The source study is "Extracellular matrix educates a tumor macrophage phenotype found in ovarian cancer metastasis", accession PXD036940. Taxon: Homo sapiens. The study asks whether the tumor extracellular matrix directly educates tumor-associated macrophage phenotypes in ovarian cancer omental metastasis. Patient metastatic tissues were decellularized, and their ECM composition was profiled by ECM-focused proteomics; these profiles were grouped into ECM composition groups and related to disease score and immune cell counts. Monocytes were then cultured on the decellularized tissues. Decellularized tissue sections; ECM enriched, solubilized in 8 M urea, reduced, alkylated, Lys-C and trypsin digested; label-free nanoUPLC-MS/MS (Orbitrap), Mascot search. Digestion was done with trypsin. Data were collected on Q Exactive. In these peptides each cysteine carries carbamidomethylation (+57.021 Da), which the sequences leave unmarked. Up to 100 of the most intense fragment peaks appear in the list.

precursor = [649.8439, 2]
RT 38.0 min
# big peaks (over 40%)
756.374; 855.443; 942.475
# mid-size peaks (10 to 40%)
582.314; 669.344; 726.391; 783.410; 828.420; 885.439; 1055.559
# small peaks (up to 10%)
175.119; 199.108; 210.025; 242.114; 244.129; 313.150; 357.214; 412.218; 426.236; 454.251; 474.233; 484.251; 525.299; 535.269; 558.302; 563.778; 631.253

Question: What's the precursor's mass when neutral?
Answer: First m/z − 1.00728, then × 2: 1297.673 Da.

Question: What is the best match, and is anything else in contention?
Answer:
  SGVLSVSSGAAAHR - 0.99

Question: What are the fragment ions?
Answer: 175.119 y1; 244.129 b3; 357.214 b4; 426.236 b5-H2O; 454.251 y4; 582.314 y6; 669.344 y7; 756.374 y8; 855.443 y9; 942.475 y10; 1055.559 y11